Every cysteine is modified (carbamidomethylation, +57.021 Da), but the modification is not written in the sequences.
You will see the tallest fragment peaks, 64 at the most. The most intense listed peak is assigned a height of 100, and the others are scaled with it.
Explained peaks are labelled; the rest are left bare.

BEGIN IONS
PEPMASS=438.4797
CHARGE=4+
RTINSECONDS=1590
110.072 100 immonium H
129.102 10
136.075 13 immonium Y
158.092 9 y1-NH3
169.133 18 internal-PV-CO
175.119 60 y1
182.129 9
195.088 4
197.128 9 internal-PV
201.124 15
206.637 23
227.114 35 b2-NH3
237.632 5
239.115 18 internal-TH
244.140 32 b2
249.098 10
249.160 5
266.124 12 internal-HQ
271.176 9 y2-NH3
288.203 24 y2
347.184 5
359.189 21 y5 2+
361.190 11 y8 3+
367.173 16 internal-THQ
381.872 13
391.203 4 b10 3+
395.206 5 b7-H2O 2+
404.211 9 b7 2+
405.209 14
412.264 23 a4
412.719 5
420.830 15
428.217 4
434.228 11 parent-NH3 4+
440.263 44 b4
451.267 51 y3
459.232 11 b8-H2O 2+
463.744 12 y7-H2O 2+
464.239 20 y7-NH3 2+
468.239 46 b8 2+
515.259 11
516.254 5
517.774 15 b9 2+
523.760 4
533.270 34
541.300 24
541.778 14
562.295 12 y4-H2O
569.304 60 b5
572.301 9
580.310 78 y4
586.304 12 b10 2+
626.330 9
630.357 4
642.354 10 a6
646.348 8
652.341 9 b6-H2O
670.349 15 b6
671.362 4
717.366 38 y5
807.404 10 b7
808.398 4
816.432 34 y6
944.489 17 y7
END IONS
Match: SRPVETHQVHEYLR
P(correct): 99%
PTMs: none | Calculated mass: 1749.8911 Da | Precursor mass error: -0.8 ppm | Explained intensity: 78% | Cleavages seen: 11 of 13 | Neutral mass: 1749.890 Da | Order not fixed by the main ion series: S1-R2, P3-V4

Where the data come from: The sample analysed here came from Homo sapiens. Ion dissociation was performed by HCD.